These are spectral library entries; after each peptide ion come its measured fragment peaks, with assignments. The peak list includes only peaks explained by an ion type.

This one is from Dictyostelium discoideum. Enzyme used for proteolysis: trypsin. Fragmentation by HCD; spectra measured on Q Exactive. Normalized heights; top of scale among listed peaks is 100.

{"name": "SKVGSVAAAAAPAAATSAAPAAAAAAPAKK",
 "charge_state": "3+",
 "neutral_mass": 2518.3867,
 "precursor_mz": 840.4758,
 "mass_to_charge": [214.120, 216.135, 240.136, 285.156, 297.192, 311.174, 313.187, 315.202, 354.215, 382.209, 412.219, 421.738, 443.301, 453.244, 457.262, 483.791, 505.785, 514.332, 519.308, 541.305, 541.805, 558.324, 576.821, 585.371, 603.836, 629.364, 653.863, 656.408, 662.864, 697.374, 700.397, 727.447, 771.438, 798.487, 842.476, 869.515, 913.509, 966.576, 1037.614, 1081.612, 1108.643, 1152.630, 1195.676, 1223.673, 1296.731, 1297.732, 1367.788, 1606.886],
 "abundance": [8, 3, 21, 11, 12, 21, 2, 4, 4, 15, 3, 3, 35, 17, 3, 19, 8, 11, 3, 11, 12, 5, 10, 4, 3, 5, 3, 13, 8, 13, 5, 12, 13, 16, 13, 4, 38, 100, 27, 8, 17, 5, 13, 11, 8, 10, 3, 3],
 "label": ["int AAA", "b2", "int AAP", "int AAAA", "b3-H2O", "int AAAP", "int VAAA", "b3", "b4-H2O", "int PAAAA", "int PAAAT", "b10++", "y4", "int PAAAAA", "b11++", "y11++", "b12++", "y5", "y12++", "b13++", "b13++ isotope", "b6", "b14++", "y6", "b15-NH3++", "b7", "b16-H2O++", "y7", "b16++", "b17-H2O++", "b8", "y8", "b9", "y9", "b10", "y10", "b11", "y11", "y12", "b13", "y13", "b14", "y14", "b15", "y15", "y15 isotope", "y16", "y19"]}
Est. probability: 99%